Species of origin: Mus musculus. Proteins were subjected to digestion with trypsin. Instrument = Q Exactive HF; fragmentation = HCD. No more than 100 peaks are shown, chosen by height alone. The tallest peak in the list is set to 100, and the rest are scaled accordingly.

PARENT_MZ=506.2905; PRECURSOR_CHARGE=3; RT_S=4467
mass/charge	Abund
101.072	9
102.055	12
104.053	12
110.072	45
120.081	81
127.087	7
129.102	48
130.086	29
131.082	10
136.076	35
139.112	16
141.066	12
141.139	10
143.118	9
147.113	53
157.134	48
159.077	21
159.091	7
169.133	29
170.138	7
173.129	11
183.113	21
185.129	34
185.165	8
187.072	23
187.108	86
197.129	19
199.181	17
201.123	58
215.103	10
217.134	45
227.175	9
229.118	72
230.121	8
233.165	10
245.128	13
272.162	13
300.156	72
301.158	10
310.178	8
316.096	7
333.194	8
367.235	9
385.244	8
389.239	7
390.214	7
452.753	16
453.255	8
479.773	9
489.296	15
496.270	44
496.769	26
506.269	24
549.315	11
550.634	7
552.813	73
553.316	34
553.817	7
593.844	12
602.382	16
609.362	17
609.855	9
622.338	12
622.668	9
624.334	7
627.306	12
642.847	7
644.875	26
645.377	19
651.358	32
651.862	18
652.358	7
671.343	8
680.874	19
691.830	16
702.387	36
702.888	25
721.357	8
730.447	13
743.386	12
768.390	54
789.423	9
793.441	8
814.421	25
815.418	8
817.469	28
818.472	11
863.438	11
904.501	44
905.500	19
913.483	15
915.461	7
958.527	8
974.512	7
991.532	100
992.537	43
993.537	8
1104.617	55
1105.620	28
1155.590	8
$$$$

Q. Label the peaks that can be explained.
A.
147.11: y1 +K
333.19: y2 +W
489.30: y3 +R
602.38: y4 +I
817.47: y6 +SQ
904.50: y7 +S
452.75: y7++
991.53: y8 +S
496.27: y8++
1104.62: y9 +L
552.81: y9++
609.36: y10++ +I
644.88: y11++ +A
702.39: y12++ +D
229.12: b2 +ID
300.16: b3 +A
129.10: y1-H2O
130.09: y1-NH3
974.51: y8-NH3
201.12: a2
272.16: a3
157.13: internal-AI-CO
159.08: internal-DA-CO
185.13: internal-AI
187.07: internal-DA
199.18: internal-IL-CO
227.18: internal-IL
385.24: internal-AILS
101.07: imm. Q
159.09: imm. W
230.12: b2 isotope
301.16: b3 isotope
453.26: y7++ isotope
496.77: y8++ isotope
553.32: y9++ isotope
553.82: y9++ 2nd isotope
645.38: y11++ isotope
702.89: y12++ isotope
818.47: y6 isotope
905.50: y7 isotope
992.54: y8 isotope
993.54: y8 2nd isotope
1105.62: y9 isotope

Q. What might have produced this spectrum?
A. IDAILSSSQIRWK (secure)

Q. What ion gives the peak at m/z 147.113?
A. mz=147.113; ion=y1; description=the last residue (K), charge 1+

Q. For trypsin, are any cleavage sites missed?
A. 1, located after R11.

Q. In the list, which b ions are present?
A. b2 and b3.